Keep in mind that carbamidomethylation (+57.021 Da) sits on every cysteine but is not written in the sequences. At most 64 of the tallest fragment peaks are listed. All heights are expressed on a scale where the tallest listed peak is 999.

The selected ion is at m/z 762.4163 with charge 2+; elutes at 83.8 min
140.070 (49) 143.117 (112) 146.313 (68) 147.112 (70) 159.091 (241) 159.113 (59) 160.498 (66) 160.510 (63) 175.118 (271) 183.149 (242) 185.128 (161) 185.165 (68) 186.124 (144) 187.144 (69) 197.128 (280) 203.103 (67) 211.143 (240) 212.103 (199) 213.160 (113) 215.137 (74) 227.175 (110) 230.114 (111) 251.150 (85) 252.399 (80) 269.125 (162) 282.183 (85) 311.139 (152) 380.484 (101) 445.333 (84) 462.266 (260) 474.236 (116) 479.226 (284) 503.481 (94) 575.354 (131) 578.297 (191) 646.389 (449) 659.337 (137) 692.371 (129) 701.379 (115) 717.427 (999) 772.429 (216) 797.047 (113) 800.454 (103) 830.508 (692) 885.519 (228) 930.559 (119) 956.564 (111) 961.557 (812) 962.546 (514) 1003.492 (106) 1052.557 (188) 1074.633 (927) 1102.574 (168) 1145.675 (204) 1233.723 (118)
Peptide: AGYSALMLAALTSVR (confident)
PTMs: none; Elemental formula: C67H114N18O20S; Monoisotopic mass: 1522.8177 Da; Precursor error: +0.2 ppm; Explained intensity: 44%; Bond coverage: 9 of 14; Source protein: KN motif and ankyrin repeat domain-containing protein 3 (KANK3, Q6NY19); Observed mass: 1522.818 Da; Order not fixed by the main ion series: A1-S4, T12-V14
Peaks accounted for:
y1: 175.118
int. AL: 185.128
y4: 462.266
y5: 575.354
y6: 646.389
y7: 717.427
y8: 830.508
y9: 961.557
y10: 1074.633
y11: 1145.675

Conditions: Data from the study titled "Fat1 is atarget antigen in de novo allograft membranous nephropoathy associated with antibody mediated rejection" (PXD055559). The origin of the sample is Homo sapiens. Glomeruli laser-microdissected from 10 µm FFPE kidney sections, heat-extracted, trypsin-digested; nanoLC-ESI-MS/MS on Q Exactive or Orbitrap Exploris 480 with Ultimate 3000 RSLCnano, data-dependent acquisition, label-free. The sample: material: kidney allograft glomeruli (laser-microdissected, FFPE). The proteins were cleaved with trypsin.